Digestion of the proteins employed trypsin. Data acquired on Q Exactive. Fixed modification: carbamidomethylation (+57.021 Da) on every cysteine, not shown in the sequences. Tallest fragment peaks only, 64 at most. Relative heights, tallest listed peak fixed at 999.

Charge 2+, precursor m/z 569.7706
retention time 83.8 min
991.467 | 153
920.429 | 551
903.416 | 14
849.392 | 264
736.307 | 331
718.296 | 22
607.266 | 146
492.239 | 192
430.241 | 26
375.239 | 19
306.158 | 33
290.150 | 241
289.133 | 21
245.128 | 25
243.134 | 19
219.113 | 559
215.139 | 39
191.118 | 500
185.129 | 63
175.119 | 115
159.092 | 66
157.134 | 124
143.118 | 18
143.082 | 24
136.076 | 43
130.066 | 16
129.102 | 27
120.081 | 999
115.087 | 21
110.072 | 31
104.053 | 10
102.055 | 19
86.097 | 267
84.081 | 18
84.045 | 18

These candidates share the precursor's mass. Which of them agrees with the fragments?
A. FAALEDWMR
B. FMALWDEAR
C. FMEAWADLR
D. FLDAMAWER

Answer: A

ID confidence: confident
Fragment annotation: y1+ at 175.119; y2+ at 306.158; y3+ at 492.239; y4+ at 607.266; y5+ at 736.307; y6+ at 849.392; y7+ at 920.429; y8+ at 991.467; b2+ at 219.113; b3+ at 290.150; y2-NH3+ at 289.133; y5-H2O+ at 718.296; a2+ at 191.118; int AA-CO at 115.087; int AA at 143.082; int AL-CO at 157.134; int AL at 185.129; int LE-CO at 215.139; int LE at 243.134; imm E-H2O at 84.045; imm L/I at 86.097; imm E at 102.055; imm M at 104.053; imm F at 120.081; imm W at 159.092